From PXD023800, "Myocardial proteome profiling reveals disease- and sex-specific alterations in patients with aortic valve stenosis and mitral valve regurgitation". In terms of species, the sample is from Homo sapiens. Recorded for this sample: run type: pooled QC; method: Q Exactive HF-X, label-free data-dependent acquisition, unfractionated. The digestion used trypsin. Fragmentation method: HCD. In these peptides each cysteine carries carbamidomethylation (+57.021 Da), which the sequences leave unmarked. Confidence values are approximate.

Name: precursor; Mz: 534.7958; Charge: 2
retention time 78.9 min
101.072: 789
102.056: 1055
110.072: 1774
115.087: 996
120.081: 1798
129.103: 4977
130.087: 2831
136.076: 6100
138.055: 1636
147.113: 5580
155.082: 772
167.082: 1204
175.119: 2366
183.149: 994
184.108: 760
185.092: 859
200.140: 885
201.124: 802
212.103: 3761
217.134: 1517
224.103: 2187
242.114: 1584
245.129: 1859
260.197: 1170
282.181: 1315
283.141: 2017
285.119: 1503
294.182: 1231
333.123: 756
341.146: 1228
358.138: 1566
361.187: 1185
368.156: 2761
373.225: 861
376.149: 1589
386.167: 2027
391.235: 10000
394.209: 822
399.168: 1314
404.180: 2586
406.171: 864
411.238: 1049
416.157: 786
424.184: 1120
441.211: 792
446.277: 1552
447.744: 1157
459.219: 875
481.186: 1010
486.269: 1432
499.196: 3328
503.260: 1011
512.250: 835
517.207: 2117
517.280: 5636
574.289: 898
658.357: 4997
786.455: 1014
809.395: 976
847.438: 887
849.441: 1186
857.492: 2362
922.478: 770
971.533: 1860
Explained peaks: 147.113 y1 +K, 260.197 y2 +L, 446.277 y3 +W, 658.357 y5 +PD, 786.455 y6 +K, 857.492 y7 +A, 971.533 y8 +N, 486.269 y8^2+, 212.103 b2 +PN, 283.141 b3 +A, 411.238 b4 +K, 809.395 b7 +PDW, 922.478 b8 +L, 129.103 y1-H2O, 130.087 y1-NH3, 394.209 b4-NH3, 184.108 a2, 399.168 internal PDW, 512.250 internal PDWL
Peptide: PNAKPDWLK [high]
Modified residues: none | Elemental formula: C50H77N13O13 | Calculated monoisotopic mass: 1067.5764 Da | Precursor mass error: +0.6 ppm | Cleavages seen: 7 of 8 | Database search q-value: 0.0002 | Source protein: NADH dehydrogenase [ubiquinone] 1 subunit C1, mitochondrial (NDUFC1, O43677) | Residues: 35-43 | Species: Homo sapiens | Peptide ends: one end was not made by the enzyme